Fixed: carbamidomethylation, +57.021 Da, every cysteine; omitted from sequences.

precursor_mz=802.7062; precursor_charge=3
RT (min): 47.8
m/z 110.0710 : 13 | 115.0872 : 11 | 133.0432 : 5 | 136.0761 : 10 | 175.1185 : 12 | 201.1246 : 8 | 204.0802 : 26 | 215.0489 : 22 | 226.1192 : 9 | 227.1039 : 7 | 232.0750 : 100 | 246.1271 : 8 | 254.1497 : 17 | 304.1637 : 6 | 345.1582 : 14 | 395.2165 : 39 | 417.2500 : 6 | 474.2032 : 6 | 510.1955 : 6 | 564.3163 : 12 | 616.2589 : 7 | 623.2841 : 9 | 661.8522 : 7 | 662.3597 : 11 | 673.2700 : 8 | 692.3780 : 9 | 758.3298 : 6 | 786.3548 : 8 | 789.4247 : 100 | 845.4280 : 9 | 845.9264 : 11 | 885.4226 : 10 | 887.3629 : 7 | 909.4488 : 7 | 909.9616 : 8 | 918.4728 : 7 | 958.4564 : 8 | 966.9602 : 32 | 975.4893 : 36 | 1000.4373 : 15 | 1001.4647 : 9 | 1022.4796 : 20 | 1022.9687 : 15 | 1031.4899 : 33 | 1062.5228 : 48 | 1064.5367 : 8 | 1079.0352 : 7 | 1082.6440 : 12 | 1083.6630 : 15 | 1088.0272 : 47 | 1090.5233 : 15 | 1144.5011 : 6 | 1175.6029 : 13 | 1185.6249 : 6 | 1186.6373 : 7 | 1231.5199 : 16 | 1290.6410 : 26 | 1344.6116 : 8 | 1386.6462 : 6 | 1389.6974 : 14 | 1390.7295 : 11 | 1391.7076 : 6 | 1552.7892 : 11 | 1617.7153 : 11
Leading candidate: ACIEN[Deamidated]GAHYVDISGEPQFLER
Probability correct: 99%
Elemental formula: C104H156N28O36S; Calculated mass: 2405.0958 Da; Share of listed intensity explained: 75%; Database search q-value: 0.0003; Observed mass: 2405.097 Da; Order taken from the database: A1-C2, G6-A7
Peak annotations: 110.0710: imm. H, 133.0432: imm. C(cam), 136.0761: imm. Y, 175.1185: y1+, 201.1246: int. IS, 204.0802: a2+, 226.1192: int. PQ, 227.1039: int. EP, 232.0750: b2+, 304.1637: y2+, 345.1582: b3+, 395.2165: y6++, 417.2500: y3+, 474.2032: b4+, 564.3163: y4+, 616.2589: b11++, 692.3780: y5+, 789.4247: y6+, 845.4280: y14++, 845.9264: y14++ isotope, 909.4488: y16++, 918.4728: y7+, 958.4564: y8-NH3+, 966.9602: y17++, 975.4893: y8+, 1022.4796: y18-H2O++, 1022.9687: y18-NH3++, 1031.4899: y18++, 1062.5228: y9+, 1079.0352: y19-H2O++, 1088.0272: y19++, 1175.6029: y10+, 1231.5199: b11+, 1290.6410: y11+, 1344.6116: b12+, 1389.6974: y12+, 1552.7892: y13+, 1617.7153: b15+

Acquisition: Organism: Scophthalmus maximus. Sample conditions: material: liver lipid droplets; time: 48 hours post-injection; treatment: PBS injection (control). The enzyme used for digestion was trypsin. These are HCD spectra acquired on Q Exactive HF.